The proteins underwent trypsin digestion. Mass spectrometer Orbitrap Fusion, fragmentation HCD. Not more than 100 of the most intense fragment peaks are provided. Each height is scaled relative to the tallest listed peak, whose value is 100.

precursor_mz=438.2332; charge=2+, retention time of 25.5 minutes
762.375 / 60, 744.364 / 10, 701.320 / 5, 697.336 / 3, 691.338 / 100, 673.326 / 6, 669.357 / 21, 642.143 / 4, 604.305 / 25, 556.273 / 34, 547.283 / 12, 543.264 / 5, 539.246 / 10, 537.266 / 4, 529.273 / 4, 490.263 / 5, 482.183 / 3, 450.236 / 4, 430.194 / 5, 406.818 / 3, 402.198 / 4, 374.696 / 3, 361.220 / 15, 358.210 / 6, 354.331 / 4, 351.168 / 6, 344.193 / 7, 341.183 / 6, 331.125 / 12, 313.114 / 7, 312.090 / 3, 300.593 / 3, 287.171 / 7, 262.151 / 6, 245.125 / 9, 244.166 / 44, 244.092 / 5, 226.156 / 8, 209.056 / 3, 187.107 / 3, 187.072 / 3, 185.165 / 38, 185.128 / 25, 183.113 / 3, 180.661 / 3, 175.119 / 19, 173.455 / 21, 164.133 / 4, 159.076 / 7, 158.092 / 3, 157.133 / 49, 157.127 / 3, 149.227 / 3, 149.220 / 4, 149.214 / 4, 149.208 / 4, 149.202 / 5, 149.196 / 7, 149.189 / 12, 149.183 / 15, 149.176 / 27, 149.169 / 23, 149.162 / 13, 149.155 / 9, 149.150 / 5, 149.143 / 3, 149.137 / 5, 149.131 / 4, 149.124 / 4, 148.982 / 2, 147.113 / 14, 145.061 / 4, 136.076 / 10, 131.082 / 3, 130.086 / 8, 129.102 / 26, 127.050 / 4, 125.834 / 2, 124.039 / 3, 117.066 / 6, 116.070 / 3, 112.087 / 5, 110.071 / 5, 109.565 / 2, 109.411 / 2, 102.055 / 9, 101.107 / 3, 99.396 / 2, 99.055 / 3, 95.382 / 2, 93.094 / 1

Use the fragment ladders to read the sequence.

The uncharged mass of the precursor at m/z 438.2332 (2+) is 874.452 Da.

y ions in order from the C-terminus, measured from water plus a proton (19.018):
y1 175.119: +156.101 = R
y2 262.151: +87.032 = S
y3 361.220: +99.069 = V
y4 490.263: +129.043 = E
y5 547.283: +57.020 = G
y6 604.305: +57.022 = G
y7 691.338: +87.033 = S
y8 762.375: +71.037 = A
MH+ exceeds the last y ion by 113.08, corresponding to L/I

Calculated mass 874.451 Da; matched peptide IASGGEVSR. The ladders do not distinguish L from I.

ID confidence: 99%
Assigned peaks: Imm-E at 102.055, Imm-R-NH3 at 112.087, int(SG-CO) at 117.066, int(SG-H2O) at 127.050, int(AS-CO) at 131.082, int(SG) at 145.061, a2+ at 157.133, y1-NH3+ at 158.092, int(AS) at 159.076, y1+ at 175.119, b2+ at 185.128, int(GE) at 187.072, int(VS) at 187.107, int(GGE) at 244.092, a3+ at 244.166, y2-NH3+ at 245.125, y2+ at 262.151, int(SGGE) at 331.125, y3-NH3+ at 344.193, y3+ at 361.220, y4+ at 490.263, y5-H2O+ at 529.273, y5+ at 547.283, y6+ at 604.305, y7-H2O+ at 673.326, y7+ at 691.338, y8-H2O+ at 744.364, y8+ at 762.375